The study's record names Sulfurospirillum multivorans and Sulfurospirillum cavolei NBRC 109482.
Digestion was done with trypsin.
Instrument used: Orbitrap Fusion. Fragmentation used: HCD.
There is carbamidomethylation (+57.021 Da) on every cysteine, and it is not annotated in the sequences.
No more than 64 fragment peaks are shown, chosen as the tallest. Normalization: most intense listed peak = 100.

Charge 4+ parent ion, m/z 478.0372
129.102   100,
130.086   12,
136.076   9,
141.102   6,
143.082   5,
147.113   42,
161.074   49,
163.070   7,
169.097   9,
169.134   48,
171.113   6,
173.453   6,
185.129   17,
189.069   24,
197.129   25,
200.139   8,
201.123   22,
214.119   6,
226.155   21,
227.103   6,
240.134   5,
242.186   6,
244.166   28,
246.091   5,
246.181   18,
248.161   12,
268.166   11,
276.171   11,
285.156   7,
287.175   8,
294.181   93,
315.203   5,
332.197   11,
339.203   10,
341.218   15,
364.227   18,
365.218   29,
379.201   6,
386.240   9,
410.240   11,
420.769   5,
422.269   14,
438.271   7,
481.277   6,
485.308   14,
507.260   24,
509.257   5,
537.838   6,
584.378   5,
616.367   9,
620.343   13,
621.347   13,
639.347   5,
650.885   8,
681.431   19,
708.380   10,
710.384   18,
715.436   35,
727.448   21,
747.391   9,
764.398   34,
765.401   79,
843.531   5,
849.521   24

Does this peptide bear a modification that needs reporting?
None to report.

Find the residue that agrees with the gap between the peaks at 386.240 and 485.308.
Subtraction gives 99.068, which matches the residue mass of valine (V) (99.068).

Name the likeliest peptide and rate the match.
PVAAAAKPEPKPAPVVAAPK - high, 99%

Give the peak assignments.
y1-H2O (129.102); y1-NH3 (130.086); y1 (147.113); a2 (169.134); b2 (197.129); internal-AAA (214.119); y2-H2O (226.155); internal-AAP (240.134); y2 (244.166); b3 (268.166); internal-AAAA (285.156); y3 (315.203); b4 (339.203); y7++ (341.218); internal-PAPV (365.218); y4 (386.240); b5 (410.240); internal-PVVAA (438.271); b6 (481.277); y5 (485.308); y11++ (537.838); y6 (584.378); internal-PEPKPA (620.343); y13++ (650.885); y7 (681.431); y9 (849.521)